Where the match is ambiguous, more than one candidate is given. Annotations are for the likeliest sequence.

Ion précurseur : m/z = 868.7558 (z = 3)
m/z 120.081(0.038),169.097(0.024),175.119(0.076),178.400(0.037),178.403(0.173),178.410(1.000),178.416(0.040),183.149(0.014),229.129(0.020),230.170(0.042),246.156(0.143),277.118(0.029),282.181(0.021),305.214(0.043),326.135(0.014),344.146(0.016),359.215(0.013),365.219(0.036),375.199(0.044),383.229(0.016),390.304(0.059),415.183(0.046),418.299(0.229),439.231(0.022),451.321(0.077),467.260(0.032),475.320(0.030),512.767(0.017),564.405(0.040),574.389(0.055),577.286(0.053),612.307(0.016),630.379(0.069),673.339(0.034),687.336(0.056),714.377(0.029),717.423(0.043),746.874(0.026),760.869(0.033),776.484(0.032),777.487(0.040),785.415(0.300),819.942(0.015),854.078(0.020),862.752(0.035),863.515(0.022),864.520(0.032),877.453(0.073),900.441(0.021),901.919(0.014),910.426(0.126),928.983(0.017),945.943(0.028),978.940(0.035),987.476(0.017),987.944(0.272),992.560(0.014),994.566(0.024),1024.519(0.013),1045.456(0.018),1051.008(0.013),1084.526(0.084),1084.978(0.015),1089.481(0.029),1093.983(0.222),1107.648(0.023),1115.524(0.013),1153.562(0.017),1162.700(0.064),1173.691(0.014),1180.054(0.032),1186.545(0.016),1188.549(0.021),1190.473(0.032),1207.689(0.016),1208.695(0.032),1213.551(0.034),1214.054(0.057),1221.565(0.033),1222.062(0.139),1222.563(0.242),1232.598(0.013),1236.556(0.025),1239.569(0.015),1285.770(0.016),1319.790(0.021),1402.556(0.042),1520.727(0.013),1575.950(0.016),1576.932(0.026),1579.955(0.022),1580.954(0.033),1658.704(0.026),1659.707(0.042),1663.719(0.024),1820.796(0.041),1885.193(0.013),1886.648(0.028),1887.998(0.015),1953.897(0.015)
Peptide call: not identified
Observed mass: 2603.246 Da

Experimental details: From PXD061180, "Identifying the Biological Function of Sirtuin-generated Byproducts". Sample: Homo sapiens. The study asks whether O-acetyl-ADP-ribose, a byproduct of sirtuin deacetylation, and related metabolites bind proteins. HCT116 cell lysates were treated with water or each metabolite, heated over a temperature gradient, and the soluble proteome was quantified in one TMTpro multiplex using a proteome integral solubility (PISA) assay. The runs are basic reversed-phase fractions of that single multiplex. Conditions of this sample: strain: HCT116; material: cell lysate; extract: soluble fraction after 48-58 °C heat gradient; multiplexed treatments: water control, O-acetyl-ADP-ribose, ADP-ribose, nicotinamide, NAD, AMP (1 mM each). The proteins underwent trypsin digestion. Spectra were acquired by HCD fragmentation; the instrument was Orbitrap Fusion Lumos.